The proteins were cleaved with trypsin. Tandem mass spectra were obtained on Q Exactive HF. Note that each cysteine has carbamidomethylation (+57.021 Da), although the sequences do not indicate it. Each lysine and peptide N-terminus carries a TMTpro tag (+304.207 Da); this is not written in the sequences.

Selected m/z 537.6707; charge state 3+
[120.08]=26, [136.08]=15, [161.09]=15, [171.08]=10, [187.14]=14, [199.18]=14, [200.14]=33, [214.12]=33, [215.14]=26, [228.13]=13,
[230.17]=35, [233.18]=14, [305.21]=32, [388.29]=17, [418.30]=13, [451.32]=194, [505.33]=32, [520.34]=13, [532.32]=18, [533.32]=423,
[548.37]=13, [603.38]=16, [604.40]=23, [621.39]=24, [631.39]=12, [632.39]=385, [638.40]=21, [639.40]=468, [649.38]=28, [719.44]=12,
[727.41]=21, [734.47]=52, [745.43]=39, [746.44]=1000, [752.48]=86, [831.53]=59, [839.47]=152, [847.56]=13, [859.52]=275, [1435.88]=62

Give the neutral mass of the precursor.
1609.990 Da = 3 × (m/z − 1.00728).

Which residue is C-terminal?
Lysine (K).

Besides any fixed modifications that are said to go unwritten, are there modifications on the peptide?
None to report.

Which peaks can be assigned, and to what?
187.14 [int(LT-CO)] | 200.14 [int(NL-CO)] | 214.12 [int(VN)] | 215.14 [int(LT)] | 228.13 [int(NL)] | 305.21 [intact tag] | 451.32 [y1] | 505.33 [a2] | 520.34 [y2-H2O] | 533.32 [b2] | 604.40 [a3] | 621.39 [y3-H2O] | 632.39 [b3] | 639.40 [y3] | 734.47 [y4-H2O] | 746.44 [b4] | 752.48 [y4] | 831.53 [a5] | 847.56 [y5-H2O] | 859.52 [b5]

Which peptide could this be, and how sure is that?
DIVNLLTSK
P(correct): 0.98

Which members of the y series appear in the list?
y1, y3 and y4.

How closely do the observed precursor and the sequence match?
m/z calculated: 537.6706. Resulting error: +0.2 ppm.

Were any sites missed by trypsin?
No missed cleavages.

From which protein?
ATP-binding cassette sub-family B member 6 (Abcb6, O70595), residues 288 to 296.